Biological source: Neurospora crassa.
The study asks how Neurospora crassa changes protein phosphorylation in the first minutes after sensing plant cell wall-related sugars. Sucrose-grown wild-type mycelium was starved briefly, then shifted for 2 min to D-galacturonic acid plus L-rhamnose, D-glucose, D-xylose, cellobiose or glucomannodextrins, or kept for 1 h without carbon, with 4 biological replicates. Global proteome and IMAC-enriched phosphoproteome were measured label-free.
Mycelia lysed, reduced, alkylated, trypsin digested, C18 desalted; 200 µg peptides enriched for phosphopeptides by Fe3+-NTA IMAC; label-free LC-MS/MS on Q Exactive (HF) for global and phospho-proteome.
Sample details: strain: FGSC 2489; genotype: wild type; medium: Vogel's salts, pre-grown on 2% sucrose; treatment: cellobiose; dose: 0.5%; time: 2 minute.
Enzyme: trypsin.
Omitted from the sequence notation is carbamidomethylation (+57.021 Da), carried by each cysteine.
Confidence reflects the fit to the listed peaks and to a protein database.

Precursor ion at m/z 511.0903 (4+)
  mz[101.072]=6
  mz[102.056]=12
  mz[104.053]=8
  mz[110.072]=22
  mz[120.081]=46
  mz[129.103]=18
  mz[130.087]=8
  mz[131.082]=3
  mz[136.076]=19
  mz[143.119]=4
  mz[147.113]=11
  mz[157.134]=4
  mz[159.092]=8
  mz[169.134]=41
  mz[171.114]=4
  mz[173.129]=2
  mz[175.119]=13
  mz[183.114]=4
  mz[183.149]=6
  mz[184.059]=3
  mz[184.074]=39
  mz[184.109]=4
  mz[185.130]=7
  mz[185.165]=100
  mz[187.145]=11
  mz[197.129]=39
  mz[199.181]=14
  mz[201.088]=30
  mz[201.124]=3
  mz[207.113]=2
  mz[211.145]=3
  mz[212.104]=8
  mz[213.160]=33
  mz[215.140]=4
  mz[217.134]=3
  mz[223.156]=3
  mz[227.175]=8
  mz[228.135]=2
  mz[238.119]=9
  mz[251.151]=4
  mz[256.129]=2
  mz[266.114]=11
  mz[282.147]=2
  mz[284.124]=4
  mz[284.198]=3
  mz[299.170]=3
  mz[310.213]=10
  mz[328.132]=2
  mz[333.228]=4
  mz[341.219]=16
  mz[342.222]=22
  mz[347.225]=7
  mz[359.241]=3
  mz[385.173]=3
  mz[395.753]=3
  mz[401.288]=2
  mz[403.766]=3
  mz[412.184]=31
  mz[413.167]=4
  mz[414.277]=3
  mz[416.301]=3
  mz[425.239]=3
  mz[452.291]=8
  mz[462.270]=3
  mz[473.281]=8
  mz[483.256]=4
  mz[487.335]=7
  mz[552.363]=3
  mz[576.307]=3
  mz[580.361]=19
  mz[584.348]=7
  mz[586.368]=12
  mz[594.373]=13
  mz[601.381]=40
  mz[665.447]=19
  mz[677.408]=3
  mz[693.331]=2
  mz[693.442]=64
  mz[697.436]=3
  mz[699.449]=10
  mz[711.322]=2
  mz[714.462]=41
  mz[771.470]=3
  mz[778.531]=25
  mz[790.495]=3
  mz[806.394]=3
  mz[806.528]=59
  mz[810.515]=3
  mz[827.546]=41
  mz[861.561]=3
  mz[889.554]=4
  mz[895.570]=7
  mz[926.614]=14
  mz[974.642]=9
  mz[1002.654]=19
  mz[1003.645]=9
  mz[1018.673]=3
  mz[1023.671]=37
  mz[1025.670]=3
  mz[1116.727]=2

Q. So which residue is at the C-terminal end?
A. K (lysine).

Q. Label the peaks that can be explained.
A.
m/z 147.113: y1 +K
m/z 416.301: y3 +LR
m/z 487.335: y4 +A
m/z 601.381: y5 +N
m/z 714.462: y6 +L
m/z 827.546: y7 +I
m/z 414.277: y7 2+
m/z 926.614: y8 +V
m/z 1023.671: y9 +P
m/z 213.160: b2 +VI
m/z 693.442: b7
m/z 347.225: b7 2+
m/z 806.528: b8 +L
m/z 403.766: b8 2+
m/z 1018.673: b10 +VI
m/z 129.103: y1-H2O
m/z 130.087: y1-NH3
m/z 584.348: y5-NH3
m/z 697.436: y6-NH3
m/z 810.515: y7-NH3
m/z 861.561: b17-NH3 2+
m/z 185.165: a2
m/z 665.447: a7
m/z 778.531: a8
m/z 228.135: int(IGG)
m/z 284.198: int(IIG)
m/z 299.170: int(LNA)
m/z 310.213: int(PLV)
m/z 341.219: int(ILN)

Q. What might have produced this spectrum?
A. VIIGGRPLVIPVILNALRK (99%)